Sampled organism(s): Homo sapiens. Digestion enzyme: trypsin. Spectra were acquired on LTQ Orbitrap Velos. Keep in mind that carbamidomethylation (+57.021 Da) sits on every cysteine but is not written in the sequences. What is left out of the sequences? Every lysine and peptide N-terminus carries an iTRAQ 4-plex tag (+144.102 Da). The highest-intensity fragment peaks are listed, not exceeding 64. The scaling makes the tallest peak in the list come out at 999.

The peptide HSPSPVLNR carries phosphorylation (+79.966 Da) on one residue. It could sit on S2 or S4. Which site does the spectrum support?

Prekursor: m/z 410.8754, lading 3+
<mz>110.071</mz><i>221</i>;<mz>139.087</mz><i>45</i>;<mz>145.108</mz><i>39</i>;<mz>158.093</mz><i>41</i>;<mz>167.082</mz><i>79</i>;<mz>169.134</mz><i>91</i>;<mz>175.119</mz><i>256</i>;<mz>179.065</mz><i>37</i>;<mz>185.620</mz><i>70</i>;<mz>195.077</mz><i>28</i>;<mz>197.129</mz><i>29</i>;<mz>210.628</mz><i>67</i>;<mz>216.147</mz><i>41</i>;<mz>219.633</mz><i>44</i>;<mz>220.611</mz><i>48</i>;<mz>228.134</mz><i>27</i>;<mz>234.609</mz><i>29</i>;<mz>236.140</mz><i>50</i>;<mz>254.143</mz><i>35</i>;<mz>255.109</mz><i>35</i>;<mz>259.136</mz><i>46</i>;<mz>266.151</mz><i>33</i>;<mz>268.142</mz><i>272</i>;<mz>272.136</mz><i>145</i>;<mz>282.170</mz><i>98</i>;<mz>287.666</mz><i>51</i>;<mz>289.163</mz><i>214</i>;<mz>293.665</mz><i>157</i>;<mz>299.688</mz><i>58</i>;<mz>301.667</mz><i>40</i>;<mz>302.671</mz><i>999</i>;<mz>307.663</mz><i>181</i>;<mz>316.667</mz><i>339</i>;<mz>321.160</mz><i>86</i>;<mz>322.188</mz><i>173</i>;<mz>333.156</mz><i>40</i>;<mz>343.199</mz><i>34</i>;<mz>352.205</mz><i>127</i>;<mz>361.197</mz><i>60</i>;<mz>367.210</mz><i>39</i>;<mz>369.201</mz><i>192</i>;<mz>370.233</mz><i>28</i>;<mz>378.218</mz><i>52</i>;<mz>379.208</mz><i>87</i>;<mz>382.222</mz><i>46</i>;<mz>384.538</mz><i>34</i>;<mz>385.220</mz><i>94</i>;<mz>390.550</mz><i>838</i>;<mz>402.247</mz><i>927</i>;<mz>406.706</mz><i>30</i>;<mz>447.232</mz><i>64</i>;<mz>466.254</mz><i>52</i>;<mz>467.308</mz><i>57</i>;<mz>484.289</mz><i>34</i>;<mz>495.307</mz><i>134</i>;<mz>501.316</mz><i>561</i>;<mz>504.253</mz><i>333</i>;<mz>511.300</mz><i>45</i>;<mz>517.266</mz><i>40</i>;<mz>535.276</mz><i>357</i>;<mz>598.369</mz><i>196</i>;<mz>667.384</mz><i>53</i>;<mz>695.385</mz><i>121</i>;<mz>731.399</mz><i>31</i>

The observation of b_2 at 369.201 and b_3 at 466.254 is consistent with S4 and inconsistent with S2. S4 carries the modification: HSPS[Phospho]PVLNR.

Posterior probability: 0.98
Labelled peaks:
immonium H: 110.071
cleaved tag: 145.108
y_1-NH3: 158.093
int(PV-CO): 169.134
y_1: 175.119
int(PV): 197.129
int(LN): 228.134
b_4-H3PO4(2+): 268.142
y_2-NH3: 272.136
b_1: 282.170
y_2: 289.163
y_5(2+): 299.688
b_5-H3PO4(2+): 316.667
b_2: 369.201
precursor-H3PO4(3+): 378.218
y_3-NH3: 385.220
y_3: 402.247
b_3: 466.254
y_4-NH3: 484.289
y_4: 501.316
b_4-H3PO4: 535.276
y_5: 598.369
y_6-H3PO4: 667.384
b_6-H3PO4: 731.399